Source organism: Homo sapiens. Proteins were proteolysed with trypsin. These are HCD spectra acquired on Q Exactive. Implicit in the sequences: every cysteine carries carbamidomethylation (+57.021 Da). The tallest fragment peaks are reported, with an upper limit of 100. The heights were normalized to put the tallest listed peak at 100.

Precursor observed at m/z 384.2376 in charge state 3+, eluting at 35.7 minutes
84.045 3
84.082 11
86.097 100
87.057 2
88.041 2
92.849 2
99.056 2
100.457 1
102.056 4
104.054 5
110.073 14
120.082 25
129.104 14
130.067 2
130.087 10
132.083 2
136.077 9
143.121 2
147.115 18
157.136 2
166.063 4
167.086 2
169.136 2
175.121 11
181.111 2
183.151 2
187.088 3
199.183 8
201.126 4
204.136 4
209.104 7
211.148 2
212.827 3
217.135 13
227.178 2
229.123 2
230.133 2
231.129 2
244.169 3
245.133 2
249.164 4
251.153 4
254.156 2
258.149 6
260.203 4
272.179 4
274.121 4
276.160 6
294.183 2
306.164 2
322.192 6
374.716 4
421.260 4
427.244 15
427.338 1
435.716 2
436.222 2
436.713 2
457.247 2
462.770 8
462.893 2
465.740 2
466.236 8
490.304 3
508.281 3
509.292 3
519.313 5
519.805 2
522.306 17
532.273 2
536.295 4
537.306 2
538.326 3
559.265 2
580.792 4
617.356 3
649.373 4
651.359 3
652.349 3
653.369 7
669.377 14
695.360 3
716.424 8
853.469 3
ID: LLAHVDLIEK
Conf.: secure, 99%
Modifications: none
Monoisotopic mass: 1149.6758 Da
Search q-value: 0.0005
Protein: DNA-directed RNA polymerases I, II, and III subunit RPABC5 (POLR2L, P62875)
Organism: Homo sapiens
Specificity: one end was not made by the enzyme
Fragment matches:
  84.045 immonium E-18
  84.082 immonium K-17
  86.097 immonium L/I
  88.041 immonium D
  102.056 immonium E
  110.073 immonium H
  129.104 y1-18
  130.067 y2-17^2
  130.087 y1-17
  147.115 y1
  181.111 AH-28 internal
  199.183 a2
  209.104 AH internal
  227.178 b2
  258.149 y2-18
  276.160 y2
  322.192 LAH internal
  421.260 LAHV internal
  427.244 y7^2
  462.770 y8^2
  519.313 y9^2
  617.356 y5
  649.373 b6
  716.424 y6
  853.469 y7